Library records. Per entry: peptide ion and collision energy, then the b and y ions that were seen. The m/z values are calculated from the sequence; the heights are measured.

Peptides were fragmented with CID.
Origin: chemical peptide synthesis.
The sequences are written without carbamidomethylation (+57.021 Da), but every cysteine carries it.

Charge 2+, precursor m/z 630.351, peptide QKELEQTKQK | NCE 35
257.1608 | 22 b2
275.1714 | 35 y2
386.2034 | 13 b3
403.2664 | 22 y3
493.2693 | 9 b8^2
499.2875 | 17 b4
502.2746 | 17 y8^2
504.3140 | 48 y4
557.2986 | 96 b9^2
566.3220 | 87 y9^2
761.4152 | 43 y6
857.4363 | 9 b7
874.4993 | 57 y7
985.5313 | 30 b8
1003.5419 | 100 y8
1113.5898 | 13 b9
1131.6368 | 9 y9

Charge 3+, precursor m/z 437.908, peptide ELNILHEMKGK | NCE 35
232.1385 | 5 y4^2
357.1768 | 10 b3
365.1892 | 14 y6^2
421.7313 | 100 y7^2
478.2733 | 24 y8^2
535.2948 | 29 y9^2
583.3450 | 5 b5

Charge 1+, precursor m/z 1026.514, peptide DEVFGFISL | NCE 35
332.2180 | 1 y3
344.1452 | 2 b3
491.2137 | 2 b4
536.3079 | 6 y5
548.2351 | 4 b5
683.3763 | 12 y6
695.3035 | 35 b6
782.4447 | 22 y7
808.3876 | 88 b7
895.4196 | 100 b8
911.4873 | 1 y8

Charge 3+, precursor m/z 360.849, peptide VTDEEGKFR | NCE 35
175.1190 | 3 y1
201.1234 | 6 b2
254.1555 | 8 y4^2
316.1503 | 6 b3
318.6768 | 3 y5^2
322.1874 | 2 y2
383.1981 | 4 y6^2
440.7116 | 58 y7^2
450.2823 | 5 y3
491.2354 | 100 y8^2
574.2355 | 1 b5

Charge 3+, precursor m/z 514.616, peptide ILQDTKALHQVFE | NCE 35
148.0604 | 4 y1
227.1754 | 15 b2
295.1288 | 18 y2
355.2340 | 4 b3
422.2216 | 1 y7^2
470.2609 | 9 b4
486.2691 | 3 y8^2
536.7929 | 14 y9^2
571.3086 | 3 b5
574.8248 | 5 b10^2
594.3064 | 10 y10^2
624.3589 | 44 b11^2
658.3357 | 96 y11^2
659.3148 | 100 y5
697.8932 | 99 b12^2
714.8777 | 41 y12^2
772.3988 | 1 y6
843.4359 | 2 y7

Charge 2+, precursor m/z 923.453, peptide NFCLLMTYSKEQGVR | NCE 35
262.1186 | 2 b2
331.2088 | 20 y3
402.2221 | 4 y7^2
422.1493 | 29 b3
459.2674 | 19 y4
483.7538 | 6 y8^2
534.2776 | 7 y9^2
535.2333 | 17 b4
588.3100 | 33 y5
599.7979 | 6 y10^2
629.8016 | 2 b10^2
648.3174 | 17 b5
656.3399 | 4 y11^2
694.3229 | 3 b11^2
712.8820 | 13 y12^2
716.4050 | 20 y6
758.3522 | 10 b12^2
779.3578 | 10 b6
786.8629 | 2 b13^2
792.8973 | 45 y13^2
803.4370 | 40 y7
836.3971 | 6 b14^2
866.4315 | 7 y14^2
880.4056 | 27 b7
966.5003 | 42 y8
1043.4689 | 6 b8
1067.5480 | 88 y9
1130.5009 | 4 b9
1198.5885 | 100 y10
1258.5958 | 4 b10
1311.6726 | 40 y11
1387.6384 | 9 b11
1424.7566 | 22 y12
1515.6970 | 4 b12
1572.7185 | 1 b13
1584.7872 | 6 y13
1671.7869 | 6 b14

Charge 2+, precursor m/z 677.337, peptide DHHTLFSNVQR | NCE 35
253.0931 | 19 b2
303.1775 | 3 y2
390.1520 | 7 b3
402.2459 | 2 y3
491.1997 | 5 b4
516.2889 | 5 y4
551.2936 | 51 y9^2
603.3209 | 15 y5
604.2838 | 10 b5
619.8231 | 100 y10^2
750.3893 | 31 y6
751.3522 | 12 b6
838.3842 | 2 b7
863.4734 | 26 y7
952.4272 | 2 b8
964.5211 | 48 y8
1051.4956 | 2 b9
1101.5800 | 44 y9
1179.5542 | 4 b10

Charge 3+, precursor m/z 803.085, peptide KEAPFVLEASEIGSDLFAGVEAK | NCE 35
329.1819 | 15 b3
347.1925 | 23 y3
417.7396 | 3 y8^2
446.2609 | 11 y4
493.2713 | 3 b9^2
503.2824 | 49 y5
518.7691 | 5 y10^2
536.7873 | 3 b10^2
547.2798 | 3 y11^2
573.3031 | 5 b5
574.3195 | 43 y6
601.3086 | 20 b11^2
603.8219 | 8 y12^2
657.8506 | 61 b12^2
668.3432 | 48 y13^2
672.3715 | 25 b6
686.3614 | 23 b13^2
711.8592 | 13 y14^2
721.3879 | 61 y7
729.8774 | 18 b14^2
747.3777 | 18 y15^2
785.4556 | 100 b7
787.3909 | 44 b15^2
811.8990 | 5 y16^2
834.4720 | 20 y8
843.9329 | 51 b16^2
868.4411 | 10 y17^2
914.4982 | 8 b8
917.9753 | 49 y18^2
949.4989 | 18 y9
952.9857 | 80 b18^2
981.4964 | 38 b19^2
985.5353 | 7 b9
991.5095 | 7 y19^2
1031.0306 | 98 b20^2
1036.5310 | 23 y10
1040.0359 | 3 y20^2
1072.5674 | 8 b10
1075.5544 | 15 y21^2
1093.5524 | 66 y11
1095.5519 | 56 b21^2
1131.0704 | 15 b22^2
1140.0757 | 7 y22^2
1201.6100 | 13 b11
1206.6365 | 13 y12
1314.6940 | 5 b12
1335.6791 | 3 y13
1458.7474 | 5 b14

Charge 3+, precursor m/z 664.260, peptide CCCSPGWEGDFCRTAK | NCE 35
321.0686 | 8 b2
391.7025 | 11 y6^2
475.2987 | 2 y4
477.7267 | 10 y8^2
481.0992 | 5 b3
542.2480 | 6 y9^2
568.1312 | 3 b4
635.3293 | 6 y5
712.3248 | 56 y12^2
722.2055 | 2 b6
755.8408 | 43 y13^2
782.3978 | 5 y6
835.8561 | 100 y14^2
836.7916 | 25 b13^2
887.3154 | 1 b14^2
897.4247 | 1 y7
908.2848 | 4 b7
915.8715 | 11 y15^2
922.8340 | 5 b15^2
954.4462 | 4 y8
1037.3274 | 1 b8
1083.4888 | 2 y9
1209.3757 | 2 b10

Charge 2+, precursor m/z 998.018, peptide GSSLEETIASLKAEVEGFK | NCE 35
345.1768 | 1 b4
351.2027 | 10 y3
474.2195 | 2 b5
480.2453 | 11 y4
510.7899 | 2 y9^2
579.3137 | 16 y5
589.8244 | 2 y11^2
603.2620 | 3 b6
608.8246 | 2 b12^2
644.3432 | 1 b13^2
646.3665 | 2 y12^2
696.8903 | 4 y13^2
704.3098 | 5 b7
708.3563 | 11 y6
758.3987 | 3 b15^2
761.4116 | 19 y14^2
779.3934 | 38 y7
817.3938 | 9 b8
822.9200 | 5 b16^2
825.9329 | 15 y15^2
851.4307 | 7 b17^2
882.4749 | 11 y16^2
888.4309 | 11 b9
907.4883 | 51 y8
924.9649 | 6 b18^2
925.9909 | 21 y17^2
969.5070 | 10 y18^2
975.4630 | 12 b10
1020.5724 | 25 y9
1088.5470 | 8 b11
1107.6045 | 63 y10
1178.6416 | 100 y11
1216.6420 | 2 b12
1287.6791 | 10 b13
1291.7256 | 28 y12
1392.7733 | 28 y13
1416.7217 | 15 b14
1515.7900 | 8 b15
1521.8159 | 17 y14
1644.8326 | 16 b16
1650.8585 | 10 y15
1701.8541 | 6 b17
1848.9226 | 6 b18

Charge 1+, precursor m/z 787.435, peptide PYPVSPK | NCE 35
244.1656 | 5 y2
261.1234 | 4 b2
331.1976 | 16 y3
358.1761 | 4 b3
457.2445 | 6 b4
527.3188 | 100 y5
544.2766 | 35 b5
641.3293 | 5 b6
690.3821 | 8 y6

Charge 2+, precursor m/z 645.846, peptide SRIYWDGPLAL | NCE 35
203.1390 | 3 y2
357.2245 | 2 b3
413.2758 | 3 y4
470.2973 | 7 y5
488.2378 | 1 b8^2
520.2878 | 6 b4
544.7798 | 11 b9^2
580.2984 | 100 b10^2
585.3243 | 6 y6
602.3297 | 1 y10^2
706.3671 | 8 b5
771.4036 | 4 y7
821.3940 | 6 b6
878.4155 | 2 b7
934.4669 | 2 y8
1047.5509 | 2 y9
1088.5524 | 10 b9
1159.5895 | 3 b10

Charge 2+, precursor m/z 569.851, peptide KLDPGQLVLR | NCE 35
175.1190 | 1 y1
242.1863 | 5 b2
288.2030 | 2 y2
357.2133 | 59 b3
387.2714 | 3 y3
391.7478 | 6 y7^2
449.2613 | 3 y8^2
500.3555 | 4 y4
511.2875 | 2 b5
628.4141 | 2 y5
685.4355 | 4 y6
782.4883 | 100 y7
851.4985 | 2 b8
897.5153 | 37 y8
964.5826 | 3 b9
1010.5993 | 21 y9

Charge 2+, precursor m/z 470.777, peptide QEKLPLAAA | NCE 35
161.0921 | 9 y2
232.1292 | 3 y3
258.1085 | 1 b2
355.2158 | 1 b6^2
390.7343 | 8 b7^2
426.2529 | 100 b8^2
442.2660 | 12 y5
499.2875 | 2 b4
555.3501 | 1 y6
683.4450 | 4 y7
709.4243 | 4 b6
780.4614 | 9 b7
851.4985 | 1 b8